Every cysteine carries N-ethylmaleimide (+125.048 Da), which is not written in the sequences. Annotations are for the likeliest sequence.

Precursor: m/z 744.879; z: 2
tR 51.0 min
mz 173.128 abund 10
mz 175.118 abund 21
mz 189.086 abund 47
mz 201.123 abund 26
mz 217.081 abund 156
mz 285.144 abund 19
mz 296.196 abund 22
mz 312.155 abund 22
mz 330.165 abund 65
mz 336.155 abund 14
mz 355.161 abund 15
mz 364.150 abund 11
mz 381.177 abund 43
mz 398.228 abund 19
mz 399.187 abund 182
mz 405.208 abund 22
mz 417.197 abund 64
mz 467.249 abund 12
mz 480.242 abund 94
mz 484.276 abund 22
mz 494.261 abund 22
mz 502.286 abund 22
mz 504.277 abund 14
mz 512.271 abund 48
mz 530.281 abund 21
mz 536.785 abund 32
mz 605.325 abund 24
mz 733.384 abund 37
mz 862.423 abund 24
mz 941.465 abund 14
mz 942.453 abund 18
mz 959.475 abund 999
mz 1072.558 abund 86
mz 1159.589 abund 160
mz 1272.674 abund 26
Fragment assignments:
- 175.118: y1
- 405.208: y3
- 504.277: y4
- 605.325: y5
- 733.384: y6
- 862.423: y7
- 959.475: y8
- 480.242: y8²⁺
- 1072.558: y9
- 536.785: y9²⁺
- 1159.589: y10
- 1272.674: y11
- 217.081: b2
- 330.165: b3
- 417.197: b4
- 530.281: b5
- 941.465: y8-H2O
- 942.453: y8-NH3
- 312.155: b3-H2O
- 399.187: b4-H2O
- 512.271: b5-H2O
- 189.086: a2
- 502.286: a5
- 173.128: LS-CO internal
- 201.123: LS internal
- 355.161: PEQ internal
Candidates:
#1 SELSLPEQTVTER [near certain, 99%]
Formula: C62H105N17O25
Explained intensity: 92%
Bonds covered: 10 of 12
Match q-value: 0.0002
Neutral mass: 1487.743 Da
Residues whose order the peaks leave open: S1-E2, T11-E12

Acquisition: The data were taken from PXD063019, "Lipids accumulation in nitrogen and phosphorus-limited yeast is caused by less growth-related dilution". The study covers Yarrowia lipolytica and Rhodotorula toruloides. The sample: strain: IFO0880; material: cells; method: label-free data-dependent acquisition, Orbitrap Fusion Lumos. Digestion protease: trypsin. Ions fragmented via HCD.